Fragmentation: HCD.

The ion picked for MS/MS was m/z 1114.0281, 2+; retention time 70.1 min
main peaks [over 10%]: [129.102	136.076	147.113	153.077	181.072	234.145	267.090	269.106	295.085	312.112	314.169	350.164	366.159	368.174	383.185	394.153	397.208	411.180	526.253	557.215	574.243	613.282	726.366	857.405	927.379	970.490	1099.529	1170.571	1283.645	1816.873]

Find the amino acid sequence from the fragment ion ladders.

Converting the precursor at m/z 1114.0281 (2+) to neutral mass gives 2226.042 Da.

y ladder (C-terminus first), start = water + proton (19.018):
y1 147.113: +128.095 = K
y2 234.145: +87.032 = S
y3 397.208: +163.063 = Y
y4 526.253: +129.045 = E
y5 613.282: +87.029 = S
y6 726.366: +113.084 = L/I
y7 857.405: +131.039 = M
y8 970.490: +113.085 = L/I
y9 1099.529: +129.039 = E
y10 1170.571: +71.042 = A
y11 1283.645: +113.074 = L/I
y 1816.873: +533.228 = an unread stretch
How far from the last y ion to MH+? 410.18 = an unread stretch

b-ion series, N-terminus onward, starting at 1.007 (a proton):
b1 181.072: +180.065 = H with the terminal +43.01
b2 312.112: +131.040 = M
b3 411.180: +99.068 = V
b4 574.243: +163.063 = Y

From b 574.243, y 1283.645 and the neutral mass: 370.17 = an unread stretch

What the steps support is [Carbamyl]-HMVY<370.17>LAELMLSEYSK; they leave the rest open. L stands for leucine or isoleucine, which have the same mass.

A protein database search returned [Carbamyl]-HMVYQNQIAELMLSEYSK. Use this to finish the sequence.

QNQ accounts for the 370.17 gap (calc. 370.160).
The peptide's calculated mass is 2226.045 Da.

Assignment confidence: almost certain, 99%
Peak identities: 147.11 y1, 234.15 y2, 397.21 y3, 526.25 y4, 613.28 y5, 726.37 y6, 857.41 y7, 970.49 y8, 1099.53 y9, 1170.57 y10, 1283.65 y11, 1816.87 y15, 181.07 b1, 312.11 b2, 411.18 b3, 574.24 b4, 129.10 y1-H2O, 927.38 b7-NH3, 153.08 a1, 383.19 a3, 314.17 IAE internal, 136.08 immonium Y